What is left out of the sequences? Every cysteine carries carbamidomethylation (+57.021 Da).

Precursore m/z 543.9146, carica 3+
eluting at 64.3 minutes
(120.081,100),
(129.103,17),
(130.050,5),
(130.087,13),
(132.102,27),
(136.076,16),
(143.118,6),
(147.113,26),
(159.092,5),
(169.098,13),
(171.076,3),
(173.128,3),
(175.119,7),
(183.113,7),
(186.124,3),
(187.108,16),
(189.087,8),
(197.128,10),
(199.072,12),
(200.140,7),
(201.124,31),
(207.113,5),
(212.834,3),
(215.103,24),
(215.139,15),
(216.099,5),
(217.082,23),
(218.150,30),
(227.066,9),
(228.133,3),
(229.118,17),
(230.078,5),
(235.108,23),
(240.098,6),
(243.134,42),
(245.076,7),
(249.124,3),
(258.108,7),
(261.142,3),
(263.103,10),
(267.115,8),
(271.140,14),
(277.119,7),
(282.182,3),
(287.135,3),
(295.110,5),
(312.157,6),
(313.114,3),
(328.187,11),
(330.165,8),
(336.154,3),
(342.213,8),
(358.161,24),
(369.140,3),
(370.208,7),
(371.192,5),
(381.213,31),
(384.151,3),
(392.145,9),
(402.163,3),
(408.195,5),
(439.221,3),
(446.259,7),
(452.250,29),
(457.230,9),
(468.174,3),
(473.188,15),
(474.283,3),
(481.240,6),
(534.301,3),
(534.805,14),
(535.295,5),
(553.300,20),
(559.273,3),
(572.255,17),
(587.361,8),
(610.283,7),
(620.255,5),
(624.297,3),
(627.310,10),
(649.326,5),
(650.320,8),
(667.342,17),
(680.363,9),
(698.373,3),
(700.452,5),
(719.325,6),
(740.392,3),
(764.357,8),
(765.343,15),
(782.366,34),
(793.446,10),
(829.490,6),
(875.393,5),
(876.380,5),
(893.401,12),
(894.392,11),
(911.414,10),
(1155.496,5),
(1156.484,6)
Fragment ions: 120.081: immonium F; 243.134: internal LE; 782.366: y7; 381.213: y3; 201.124: y2-NH3; 218.150: y2; 452.250: y4; 147.113: y1; 358.161: internal DLE; 215.103: b2; 235.108: internal AY; 217.082: internal ED-CO; 553.300: y5; 572.255: b5; 229.118: internal DL; 667.342: y6; 129.103: y1-H2O; 136.076: immonium Y; 187.108: a2; 765.343: y7-NH3; 473.188: internal DLED; 215.139: internal LE-CO; 130.087: y1-NH3; 893.401: y8-H2O; 328.187: b3; 894.392: y8-NH3; 911.414: y8; 263.103: internal DF; 457.230: b4; 227.066: internal ED-H2O; 392.145: internal EDF; 650.320: y6-NH3; 764.357: y7-H2O; 277.119: internal FE; 200.140: y2-H2O; 245.076: internal ED; 719.325: b6; 1156.484: y10-NH3; 1155.496: y10-H2O; 649.326: y6-H2O; 216.099: internal NT; 230.078: internal N[+0.9840]N; 207.113: internal AY-CO; 336.154: internal TAY; 287.135: internal NTA; 439.221: b4-H2O; 249.124: internal FE-CO; 402.163: internal N[+0.9840]NTA
Possible peptides:
1. VDLEDFEN[+0.9840]NTAYAK [0.98]
Modified residues: deamidation on N8
Chemical formula: C71H104N16O28
Intensity explained: 70%
Bonds covered: 12 of 13
From protein: Microfibril-associated glycoprotein 4 (MFAP4, P55083)
Protein's organism: Homo sapiens
Observed mass: 1628.722 Da
Residues whose order the peaks leave open: V1-D2

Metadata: Organism of origin: Homo sapiens. Conditions of this sample: material: lung tissue; clinical group: adjacent non-malignant lung tissue; method: nanoLC-MS/MS, Q Exactive Plus, data-dependent, label-free. Proteins were digested with trypsin. Fragmentation type: HCD.